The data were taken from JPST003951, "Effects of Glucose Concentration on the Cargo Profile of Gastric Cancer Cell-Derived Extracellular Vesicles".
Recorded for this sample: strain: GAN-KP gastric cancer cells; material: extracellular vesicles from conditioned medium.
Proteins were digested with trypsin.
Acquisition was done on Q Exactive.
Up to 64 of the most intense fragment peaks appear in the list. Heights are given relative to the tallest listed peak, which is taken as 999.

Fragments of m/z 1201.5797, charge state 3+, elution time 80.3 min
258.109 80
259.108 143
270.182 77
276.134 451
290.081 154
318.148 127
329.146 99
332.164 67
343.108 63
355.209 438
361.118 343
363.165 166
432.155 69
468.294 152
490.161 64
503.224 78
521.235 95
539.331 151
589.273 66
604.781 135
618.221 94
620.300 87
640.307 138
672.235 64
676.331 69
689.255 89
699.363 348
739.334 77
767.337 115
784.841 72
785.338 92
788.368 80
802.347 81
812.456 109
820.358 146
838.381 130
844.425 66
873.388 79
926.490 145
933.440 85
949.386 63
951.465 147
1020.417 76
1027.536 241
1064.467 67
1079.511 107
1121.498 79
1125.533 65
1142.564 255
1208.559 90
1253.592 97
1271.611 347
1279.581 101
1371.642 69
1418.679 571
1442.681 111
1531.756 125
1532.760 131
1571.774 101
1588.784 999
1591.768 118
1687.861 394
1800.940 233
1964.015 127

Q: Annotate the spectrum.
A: 355.21 y3 +HAK | 468.29 y4 +I | 539.33 y5 +A | 699.36 y6 +C(cam) | 812.46 y7 +L | 926.49 y8 +N | 1027.54 y9 +T | 1142.56 y10 +D | 1271.61 y11 +E | 1418.68 y12 +F | 1531.76 y13 +L | 1588.78 y14 +G | 1687.86 y15 +V | 844.43 y15 2+ | 1800.94 y16 +L | 1964.02 y17 +Y | 276.13 b2 +FQ | 363.17 b3 +S | 521.24 b5 +SA | 620.30 b6 +V | 767.34 b7 +M(ox) | 838.38 b8 +A | 951.47 b9 +L | 1079.51 b10 +Q | 1208.56 b11 +E | 1279.58 b12 +A | 1125.53 y10-NH3 | 1253.59 y11-H2O | 1571.77 y14-NH3 | 1532.76 y27-H2O 2+ | 259.11 b2-NH3 | 503.22 b5-H2O | 820.36 b8-H2O | 933.44 b9-H2O | 258.11 int. QE | 270.18 int. LVG | 290.08 int. C(cam)E | 318.15 int. AVM(ox) | 329.15 int. QEA | 332.16 int. M(ox)AL | 343.11 int. EAC(cam)-H2O | 361.12 int. EAC(cam) | 432.16 int. AC(cam)EA | 490.16 int. EAC(cam)E

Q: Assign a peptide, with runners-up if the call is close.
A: FQSSAVM(ox)ALQEAC(cam)EAYLVGLFEDTNLC(cam)AIHAK
Reliability: 0.99
Also possible: -

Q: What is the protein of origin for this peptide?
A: Histone H3.1 (H3c1, P68433), residues 85 to 116 (not unique: other genes encoding it, 1).

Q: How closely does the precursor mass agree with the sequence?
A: Against the calculated m/z of 1201.5703, the error is +7.8 ppm.

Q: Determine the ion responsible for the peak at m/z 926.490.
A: m/z 926.490 corresponds to y8, i.e. the last 8 residues (NLCAIHAK), charge 1+.